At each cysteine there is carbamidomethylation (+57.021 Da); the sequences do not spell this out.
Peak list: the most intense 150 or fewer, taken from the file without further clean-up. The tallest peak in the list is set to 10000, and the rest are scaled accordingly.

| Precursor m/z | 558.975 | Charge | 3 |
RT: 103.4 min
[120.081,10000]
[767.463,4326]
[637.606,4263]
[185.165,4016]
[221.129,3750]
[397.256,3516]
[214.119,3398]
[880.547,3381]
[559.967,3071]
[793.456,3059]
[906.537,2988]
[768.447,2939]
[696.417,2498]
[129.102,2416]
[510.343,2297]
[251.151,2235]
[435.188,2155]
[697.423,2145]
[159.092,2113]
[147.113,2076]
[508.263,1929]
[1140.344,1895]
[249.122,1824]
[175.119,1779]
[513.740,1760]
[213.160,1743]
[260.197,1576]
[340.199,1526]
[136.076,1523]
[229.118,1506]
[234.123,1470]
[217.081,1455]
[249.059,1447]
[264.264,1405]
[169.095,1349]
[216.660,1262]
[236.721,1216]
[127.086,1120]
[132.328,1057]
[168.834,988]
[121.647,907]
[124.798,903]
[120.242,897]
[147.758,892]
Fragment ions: y1 = 147.11, y2 = 260.20, y3 = 397.26, y4 = 510.34, y5 = 696.42, y6 = 767.46, y7 = 880.55, b2 = 214.12, y1-H2O = 129.10, y5-NH3++ = 340.20, FSEA internal = 435.19, immonium F = 120.08, immonium W = 159.09, y5 isotope = 697.42
Sequence: VNFSEAFIAWIHIK
Estimated confidence: near certain
Could also be: none close
Modified residues: none | Elemental formula: C82H119N19O19 | Intensity explained: 43% | Cleavages seen: 8 of 13 | Residues whose order the peaks leave open: V1-N2, F3-F7

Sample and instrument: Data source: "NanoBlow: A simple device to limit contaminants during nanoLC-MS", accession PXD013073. The sample originates from Mus musculus. Experimental condition: material: brain tryptic digest; dose: 100 ng peptide injected. The protease used was trypsin. Acquisition details: instrument Q Exactive, fragmentation HCD.